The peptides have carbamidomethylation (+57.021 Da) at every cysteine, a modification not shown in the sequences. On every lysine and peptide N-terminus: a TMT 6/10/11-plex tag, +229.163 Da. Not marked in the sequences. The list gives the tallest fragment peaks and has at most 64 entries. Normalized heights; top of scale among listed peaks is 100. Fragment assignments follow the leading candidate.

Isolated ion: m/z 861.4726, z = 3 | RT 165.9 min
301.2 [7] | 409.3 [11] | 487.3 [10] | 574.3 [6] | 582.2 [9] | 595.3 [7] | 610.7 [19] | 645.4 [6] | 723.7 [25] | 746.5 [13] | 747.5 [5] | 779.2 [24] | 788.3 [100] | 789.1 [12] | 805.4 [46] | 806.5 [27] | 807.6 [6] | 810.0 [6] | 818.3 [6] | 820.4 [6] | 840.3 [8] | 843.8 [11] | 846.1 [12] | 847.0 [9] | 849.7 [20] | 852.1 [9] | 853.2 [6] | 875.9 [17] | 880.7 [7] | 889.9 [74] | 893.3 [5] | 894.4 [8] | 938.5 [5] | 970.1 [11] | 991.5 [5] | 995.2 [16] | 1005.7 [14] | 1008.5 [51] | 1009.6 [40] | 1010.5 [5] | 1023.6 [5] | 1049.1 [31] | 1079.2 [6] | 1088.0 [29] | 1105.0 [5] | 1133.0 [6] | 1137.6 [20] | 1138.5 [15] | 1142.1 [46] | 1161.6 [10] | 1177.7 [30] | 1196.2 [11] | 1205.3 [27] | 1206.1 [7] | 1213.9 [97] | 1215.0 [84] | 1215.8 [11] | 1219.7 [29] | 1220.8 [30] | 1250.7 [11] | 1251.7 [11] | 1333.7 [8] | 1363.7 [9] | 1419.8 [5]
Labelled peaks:
m/z 409.3: y3 +FSR
m/z 595.3: y5 +GE
m/z 805.4: y7 +PI
m/z 582.2: y8^2 +K
m/z 1219.7: y9 +G
m/z 610.7: y9^2
m/z 723.7: y11^2 +LI
m/z 788.3: y12^2 +E
m/z 301.2: b1 +A
m/z 487.3: b2 +W
m/z 574.3: b3 +S
m/z 645.4: b4 +A
m/z 746.5: b5 +T
m/z 1008.5: b7 +FD
m/z 1137.6: b8 +E
m/z 1250.7: b9 +L
m/z 1363.7: b10 +I
m/z 889.9: b12^2 +GK
m/z 1088.0: b16^2
m/z 1161.6: b17^2 +F
m/z 779.2: y12-18^2
m/z 991.5: b7-17
m/z 880.7: b12-18^2
m/z 747.5: b5 13C
m/z 806.5: y7 13C
m/z 1009.6: b7 13C
m/z 1138.5: b8 13C
Rank 1: AWSATFDELIGKPIGEFSR
Est. probability: 99%
Modified residues: only the fixed ones
Chemical formula: C114[13C]8H186N26[15N]2O33
Calculated monoisotopic mass: 2581.3946 Da
Backbone bonds with an ion: 14 of 18
From protein: High affinity cationic amino acid transporter 1 (Slc7a1, Q09143)
Organism: Mus musculus
Precursor neutral mass: 2581.396 Da
Order taken from the database: F6-D7, P13-I14, G15-E16, S18-R19

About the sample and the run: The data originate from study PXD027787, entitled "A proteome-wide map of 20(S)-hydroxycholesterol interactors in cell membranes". Species sampled: Mus musculus. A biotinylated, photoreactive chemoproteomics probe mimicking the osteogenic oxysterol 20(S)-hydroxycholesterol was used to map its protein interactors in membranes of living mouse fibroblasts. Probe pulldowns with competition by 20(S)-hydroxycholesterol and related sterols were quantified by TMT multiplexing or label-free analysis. Experimental condition: strain: NIH3T3; material: cell lysate; extract: biotinylated 20(S)-hydroxycholesterol probe pulldown; method: TMT6plex labelling, real-time search. Peptides were produced with trypsin as the protease. Peptides were fragmented with CID. Expect fragment mass errors of up to 0.5 m/z.